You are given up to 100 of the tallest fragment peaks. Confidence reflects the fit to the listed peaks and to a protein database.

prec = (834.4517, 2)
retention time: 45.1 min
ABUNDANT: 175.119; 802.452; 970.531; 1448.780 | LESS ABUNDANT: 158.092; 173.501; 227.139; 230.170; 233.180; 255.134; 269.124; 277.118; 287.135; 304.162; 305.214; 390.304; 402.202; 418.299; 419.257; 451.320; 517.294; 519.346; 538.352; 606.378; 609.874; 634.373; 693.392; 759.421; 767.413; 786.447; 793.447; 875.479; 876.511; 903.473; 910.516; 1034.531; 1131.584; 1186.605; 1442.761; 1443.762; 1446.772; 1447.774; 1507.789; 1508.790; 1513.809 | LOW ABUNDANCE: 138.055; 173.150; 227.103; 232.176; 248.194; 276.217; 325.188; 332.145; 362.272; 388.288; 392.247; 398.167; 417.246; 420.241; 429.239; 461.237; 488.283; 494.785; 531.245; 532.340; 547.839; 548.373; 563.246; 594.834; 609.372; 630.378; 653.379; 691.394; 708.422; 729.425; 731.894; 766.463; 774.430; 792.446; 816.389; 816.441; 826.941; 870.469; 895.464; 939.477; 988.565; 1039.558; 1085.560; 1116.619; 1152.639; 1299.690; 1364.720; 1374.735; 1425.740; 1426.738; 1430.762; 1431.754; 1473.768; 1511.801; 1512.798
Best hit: [TMTpro]-ITDGTM[Oxidation]LQAIER
Probability: 99%
Mods: a TMTpro tag on the N-terminus and oxidation on M6
Calculated mass: 1666.8885 Da
Precursor mass error: +0.2 ppm
Bond coverage: 10 of 11
Protein match: Coatomer subunit gamma-2 (Copg2, D4ABY2)
Peak identities: {"158.092": "y1-NH3", "175.119": "y1", "287.135": "y2-NH3", "304.162": "y2", "305.214": "intact tag", "390.304": "a1", "417.246": "y3", "418.299": "b1", "488.283": "y4", "519.346": "b2", "606.378": "a3", "634.373": "b3", "691.394": "b4", "729.425": "y6", "774.430": "b5-H2O", "792.446": "b5", "802.452": "parent-CH4SO++", "875.479": "b6-CH4SO", "939.477": "b6", "970.531": "y9-CH4SO", "988.565": "b7-CH4SO", "1034.531": "y9", "1085.560": "y10-CH4SO", "1116.619": "b8-CH4SO", "1186.605": "y11-CH4SO"}

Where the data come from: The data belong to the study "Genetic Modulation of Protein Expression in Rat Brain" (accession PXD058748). Organism(s): Rattus norvegicus. Experimental condition: material: whole brain. Proteolytic enzyme: trypsin. Instrument used: Orbitrap Fusion. Fragmentation used: HCD.